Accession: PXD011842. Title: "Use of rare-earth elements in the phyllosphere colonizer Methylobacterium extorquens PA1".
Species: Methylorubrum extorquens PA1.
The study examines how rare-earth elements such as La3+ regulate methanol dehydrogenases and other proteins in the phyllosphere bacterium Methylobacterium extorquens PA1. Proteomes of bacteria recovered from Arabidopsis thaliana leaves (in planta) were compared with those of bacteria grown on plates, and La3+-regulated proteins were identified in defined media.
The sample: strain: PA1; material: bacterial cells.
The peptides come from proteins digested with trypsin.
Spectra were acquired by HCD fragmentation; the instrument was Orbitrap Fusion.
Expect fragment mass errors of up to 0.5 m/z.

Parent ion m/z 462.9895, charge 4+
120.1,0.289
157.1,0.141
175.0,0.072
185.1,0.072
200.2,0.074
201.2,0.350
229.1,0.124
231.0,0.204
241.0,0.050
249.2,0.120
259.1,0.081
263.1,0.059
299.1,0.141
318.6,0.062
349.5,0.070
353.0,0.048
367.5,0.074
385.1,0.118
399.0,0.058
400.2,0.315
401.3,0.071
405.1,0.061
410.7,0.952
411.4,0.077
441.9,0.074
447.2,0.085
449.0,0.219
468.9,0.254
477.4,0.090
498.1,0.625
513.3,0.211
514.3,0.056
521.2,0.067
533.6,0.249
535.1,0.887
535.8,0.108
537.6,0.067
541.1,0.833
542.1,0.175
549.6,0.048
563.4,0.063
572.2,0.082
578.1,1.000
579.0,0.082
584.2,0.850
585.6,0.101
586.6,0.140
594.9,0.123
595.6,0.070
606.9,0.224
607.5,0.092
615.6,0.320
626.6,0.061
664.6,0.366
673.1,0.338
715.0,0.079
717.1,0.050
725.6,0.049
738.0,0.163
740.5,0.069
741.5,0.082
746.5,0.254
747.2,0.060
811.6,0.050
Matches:
  VEEFDFEAANRRPLR (0.99)
Modifications: none
Elemental formula: C81H125N25O25
Monoisotopic mass: 1847.9278 Da
Precursor error: +0.6 ppm
Explained intensity: 46%
Bond coverage: 10 of 14
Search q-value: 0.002
Protein match: Ribonuclease E (rne, A0AAX3WBP7)
Precursor neutral mass: 1847.929 Da
Order not shown by the fragments: F6-E7, N10-R12, P13-L14
Ions assigned:
  410.7 y10³⁺
  584.2 y14³⁺
  541.1 y4 or y13³⁺
  498.1 y12³⁺
  201.2 a2
  673.1 y11²⁺
  615.6 y10²⁺
  120.1 imm. F
  746.5 y12²⁺
  449.0 b7²⁺ or y11³⁺
  157.1 y1-H2O
  229.1 b2
  385.1 y3
  477.4 y8²⁺
  441.9 y7²⁺
  175.0 y1
  811.6 y6